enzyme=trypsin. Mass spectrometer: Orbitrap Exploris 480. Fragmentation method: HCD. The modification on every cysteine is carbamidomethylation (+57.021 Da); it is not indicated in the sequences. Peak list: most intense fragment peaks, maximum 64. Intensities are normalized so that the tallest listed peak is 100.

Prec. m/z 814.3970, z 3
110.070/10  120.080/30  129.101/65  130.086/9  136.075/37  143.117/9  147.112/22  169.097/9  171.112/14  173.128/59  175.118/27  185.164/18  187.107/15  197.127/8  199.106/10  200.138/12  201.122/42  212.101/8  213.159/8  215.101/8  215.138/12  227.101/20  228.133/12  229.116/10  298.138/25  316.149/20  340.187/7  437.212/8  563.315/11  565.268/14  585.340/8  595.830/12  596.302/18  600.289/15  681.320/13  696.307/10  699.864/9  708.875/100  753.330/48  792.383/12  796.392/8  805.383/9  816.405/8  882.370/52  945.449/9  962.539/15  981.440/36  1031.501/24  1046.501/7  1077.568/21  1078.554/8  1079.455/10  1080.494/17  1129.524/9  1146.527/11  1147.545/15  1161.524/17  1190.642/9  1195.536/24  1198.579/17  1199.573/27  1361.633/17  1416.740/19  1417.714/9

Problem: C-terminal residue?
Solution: It is arginine (R).

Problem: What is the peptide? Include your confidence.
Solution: TVEEAKGTETTVDVVEGMQFDR (90%)

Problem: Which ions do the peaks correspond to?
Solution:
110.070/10[none]  120.080/30[F immonium]  129.101/65[none]  130.086/9[none]  136.075/37[none]  143.117/9[none]  147.112/22[none]  169.097/9[none]  171.112/14[none]  173.128/59[a2]  175.118/27[y1]  185.164/18[none]  187.107/15[none]  197.127/8[none]  199.106/10[none]  200.138/12[none]  201.122/42[b2]  212.101/8[none]  213.159/8[none]  215.101/8[none]  215.138/12[none]  227.101/20[none]  228.133/12[none]  229.116/10[none]  298.138/25[internal TVD-18]  316.149/20[internal TVD]  340.187/7[none]  437.212/8[y3]  563.315/11[none]  565.268/14[y4]  585.340/8[none]  595.830/12[none]  596.302/18[none]  600.289/15[none]  681.320/13[b13^2]  696.307/10[y5]  699.864/9[none]  708.875/100[none]  753.330/48[y6]  792.383/12[none]  796.392/8[none]  805.383/9[none]  816.405/8[b8]  882.370/52[y7]  945.449/9[b9]  962.539/15[none]  981.440/36[y8]  1031.501/24[none]  1046.501/7[b10]  1077.568/21[none]  1078.554/8[none]  1079.455/10[none]  1080.494/17[none]  1129.524/9[b11-18]  1146.527/11[none]  1147.545/15[b11]  1161.524/17[none]  1190.642/9[none]  1195.536/24[y10]  1198.579/17[none]  1199.573/27[none]  1361.633/17[b13]  1416.740/19[none]  1417.714/9[none]

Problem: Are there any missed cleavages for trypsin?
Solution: The chain stayed uncut after K6, which makes 1.

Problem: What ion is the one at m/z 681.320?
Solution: The ion at m/z 681.320 is b13^2, corresponding to the first 13 residues (TVEEAKGTETTVD), charge 2+.